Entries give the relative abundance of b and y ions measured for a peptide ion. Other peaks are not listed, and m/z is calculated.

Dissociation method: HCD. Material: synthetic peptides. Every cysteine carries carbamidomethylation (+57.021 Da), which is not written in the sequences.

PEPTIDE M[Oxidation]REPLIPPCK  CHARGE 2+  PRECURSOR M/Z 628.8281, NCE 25
147.113 3 y_1
378.707 1 b_6++
404.196 7 y_3
427.234 3 b_7++
433.186 2 b_3
501.249 100 y_4
614.333 2 y_5
643.323 4 b_5
756.407 94 b_6
824.470 2 y_7
853.460 2 b_7
953.512 1 y_8
1110.543 2 b_9

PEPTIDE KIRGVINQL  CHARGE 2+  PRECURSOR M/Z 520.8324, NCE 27
132.102 19 y_1
260.160 16 y_2
334.234 3 b_6++
374.203 12 y_3
391.256 19 b_7++
398.287 4 b_3
455.285 100 b_8++
487.287 3 y_4
554.377 15 b_5
667.461 43 b_6
781.504 45 b_7
799.478 7 y_7
912.562 7 y_8

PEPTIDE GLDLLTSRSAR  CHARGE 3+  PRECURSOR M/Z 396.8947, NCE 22
171.113 8 b_2
286.140 4 b_3
339.188 4 y_6++
395.730 12 y_7++
452.272 17 y_8++
509.786 100 y_9++

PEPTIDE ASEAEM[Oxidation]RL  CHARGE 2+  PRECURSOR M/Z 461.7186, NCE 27
132.102 2 y_1
159.076 35 b_2
282.644 3 y_4++
288.119 17 b_3
288.203 9 y_2
318.163 6 y_5++
359.156 5 b_4
382.684 6 y_6++
396.171 3 b_7++
426.200 18 y_7++
435.238 22 y_3
488.199 1 b_5
564.281 48 y_4
635.318 100 y_5
764.361 60 y_6
851.393 15 y_7

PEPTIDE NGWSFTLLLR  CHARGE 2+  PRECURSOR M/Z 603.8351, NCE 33
172.072 10 b_2
175.119 11 y_1
288.203 7 y_2
358.151 27 b_3
401.287 9 y_3
445.183 3 b_4
514.371 10 y_4
615.419 24 y_5
762.487 31 y_6
849.519 100 y_7
1035.599 11 y_8
1092.620 3 y_9

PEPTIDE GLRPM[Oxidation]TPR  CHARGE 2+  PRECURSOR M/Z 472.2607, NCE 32
171.113 45 b_2
175.119 100 y_1
272.172 53 y_2
309.157 24 y_5++
327.214 84 b_3
373.219 14 y_3
571.302 16 b_5
617.308 88 y_5
672.350 32 b_6

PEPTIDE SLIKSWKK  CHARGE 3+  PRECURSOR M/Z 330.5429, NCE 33
147.113 100 y_1
201.123 32 b_2
275.208 56 y_2
338.711 19 y_5++
395.253 9 y_6++
461.287 18 y_3
548.319 96 y_4
676.414 66 y_5
789.498 5 y_6

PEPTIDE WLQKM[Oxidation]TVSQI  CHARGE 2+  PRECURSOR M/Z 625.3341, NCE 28
132.102 19 y_1
260.160 50 y_2
300.171 77 b_2
347.193 64 y_3
402.707 19 b_6++
428.229 30 b_3
452.241 23 b_7++
475.752 6 y_8++
495.758 35 b_8++
532.294 8 y_9++
556.324 13 b_4
559.787 34 b_9++
694.344 6 y_6
703.360 14 b_5
804.407 37 b_6
822.439 46 y_7
903.476 100 b_7
950.498 71 y_8
990.508 53 b_8
1063.582 23 y_9
1118.566 18 b_9

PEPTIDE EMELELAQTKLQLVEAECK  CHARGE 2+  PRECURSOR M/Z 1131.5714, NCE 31
147.113 9 y_1
261.090 24 b_2
307.143 100 y_2
390.133 55 b_3
436.186 24 y_3
503.217 27 b_4
507.223 61 y_4
632.260 55 b_5
636.266 73 y_5
707.866 3 b_12++
735.334 30 y_6
745.344 24 b_6
759.403 9 y_13++
815.945 12 y_14++
848.418 33 y_7
880.467 12 y_15++
937.009 15 y_16++
944.439 9 b_8
976.477 21 y_8
1001.530 9 y_17++
1045.487 9 b_9
1067.050 6 y_18++
1089.561 33 y_9
1217.656 24 y_10
1286.666 12 b_11
1318.703 27 y_11
1414.725 9 b_12
1446.762 21 y_12
1517.799 21 y_13
1630.883 9 y_14

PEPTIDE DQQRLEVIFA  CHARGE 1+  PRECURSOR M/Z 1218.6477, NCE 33
237.123 2 y_2
244.093 8 b_2
372.151 6 b_3
528.253 21 b_4
641.337 4 b_5
770.379 27 b_6
847.504 4 y_7
869.448 10 b_7
975.562 4 y_8
982.532 9 b_8
1103.621 100 y_9
1129.600 10 b_9

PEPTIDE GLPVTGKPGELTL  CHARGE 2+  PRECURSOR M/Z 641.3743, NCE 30
132.102 15 y_1
171.113 11 b_2
233.150 24 y_2
268.166 26 b_3
327.203 2 b_7++
346.234 2 y_3
367.234 8 b_4
468.282 7 b_5
525.303 3 b_6
556.322 96 y_11++
575.827 2 b_12++
629.350 42 y_6
653.398 2 b_7
757.445 5 y_7
814.467 27 y_8
915.515 100 y_9
936.515 2 b_10
1014.583 23 y_10
1049.599 5 b_11
1111.636 13 y_11